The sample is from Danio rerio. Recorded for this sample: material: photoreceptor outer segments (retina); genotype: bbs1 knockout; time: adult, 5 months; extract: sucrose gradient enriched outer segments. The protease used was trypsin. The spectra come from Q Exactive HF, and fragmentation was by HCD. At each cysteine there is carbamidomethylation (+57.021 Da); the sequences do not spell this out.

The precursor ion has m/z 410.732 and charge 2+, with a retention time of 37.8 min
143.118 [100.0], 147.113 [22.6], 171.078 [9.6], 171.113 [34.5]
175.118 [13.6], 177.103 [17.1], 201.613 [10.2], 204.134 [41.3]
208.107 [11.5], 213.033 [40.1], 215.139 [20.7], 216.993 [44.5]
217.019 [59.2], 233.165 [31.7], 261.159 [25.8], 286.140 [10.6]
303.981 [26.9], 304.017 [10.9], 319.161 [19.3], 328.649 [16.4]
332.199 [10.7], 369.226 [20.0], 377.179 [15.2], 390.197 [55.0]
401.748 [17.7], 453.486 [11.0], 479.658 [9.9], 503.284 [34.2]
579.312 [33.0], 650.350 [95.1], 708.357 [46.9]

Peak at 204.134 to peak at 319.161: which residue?
Observed 115.027, residue mass 115.027, matched to aspartate (D).

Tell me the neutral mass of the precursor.
819.449 Da, where the mass equals 2 times (m/z − 1.00728).

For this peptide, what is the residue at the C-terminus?
Lysine (K).

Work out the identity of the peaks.
y1 +K at 147.113 | y2 +G at 204.134 | y3 +D at 319.161 | y4 +A at 390.197 | y5 +L at 503.284 | y6 +F at 650.350 | b2 +AV at 171.113 | a2 at 143.118 | internal-FL-CO at 233.165 | internal-FL at 261.159 | internal-FLA at 332.199

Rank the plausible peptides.
AVFLADGK, secure, 99%

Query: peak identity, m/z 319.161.
The signal at m/z 319.161 corresponds to y3, namely the last 3 residues (DGK), charge 1+.

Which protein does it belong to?
Coronin (coro1b, A7MD67), residues 227 to 234.

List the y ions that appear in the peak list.
y1, y2, y3, y4, y5 and y6.

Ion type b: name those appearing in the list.
b2.